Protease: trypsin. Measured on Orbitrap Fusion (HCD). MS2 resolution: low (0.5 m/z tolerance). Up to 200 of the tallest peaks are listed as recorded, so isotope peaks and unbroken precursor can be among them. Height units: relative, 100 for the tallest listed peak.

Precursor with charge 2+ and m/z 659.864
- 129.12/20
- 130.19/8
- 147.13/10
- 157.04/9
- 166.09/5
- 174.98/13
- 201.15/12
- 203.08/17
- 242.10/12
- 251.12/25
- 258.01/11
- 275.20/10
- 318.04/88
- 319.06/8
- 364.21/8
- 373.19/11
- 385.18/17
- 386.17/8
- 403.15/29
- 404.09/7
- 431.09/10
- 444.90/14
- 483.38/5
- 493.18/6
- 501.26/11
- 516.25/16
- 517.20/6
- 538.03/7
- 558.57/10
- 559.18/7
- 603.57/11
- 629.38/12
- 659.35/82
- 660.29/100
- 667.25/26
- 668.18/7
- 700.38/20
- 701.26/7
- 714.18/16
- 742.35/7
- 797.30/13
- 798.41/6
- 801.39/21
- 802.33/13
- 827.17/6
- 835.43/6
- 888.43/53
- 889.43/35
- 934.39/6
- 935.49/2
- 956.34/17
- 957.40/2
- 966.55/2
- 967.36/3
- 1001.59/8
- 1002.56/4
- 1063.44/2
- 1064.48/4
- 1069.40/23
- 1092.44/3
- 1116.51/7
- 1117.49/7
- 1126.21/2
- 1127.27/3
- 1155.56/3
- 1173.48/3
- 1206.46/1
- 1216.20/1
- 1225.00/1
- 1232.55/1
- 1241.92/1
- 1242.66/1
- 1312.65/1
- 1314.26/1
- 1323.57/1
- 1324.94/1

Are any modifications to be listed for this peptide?
None.

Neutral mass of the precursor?
Neutral mass = 2 × (m/z − 1.00728) = 1317.713 Da.

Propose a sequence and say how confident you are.
1. SDDLSTAILKQK 99%

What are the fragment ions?
- 318.04: b3
- 888.43: y8
- 889.43: y8 M+1
- 403.15: y3
- 801.39: y7
- 700.38: y6
- 203.08: b2
- 385.18: y3-18
- 516.25: y4
- 444.90: y8(2+)
- 802.33: y7 M+1
- 174.98: a2
- 629.38: y5
- 258.01: y2-17
- 501.26: y9(2+)
- 147.13: y1
- 431.09: b4
- 275.20: y2
- 1001.59: y9
- 1116.51: y10
- 701.26: y6 M+1
- 404.09: y3 M+1
- 517.20: y4 M+1
- 1002.56: y9 M+1
- 1155.56: b11-17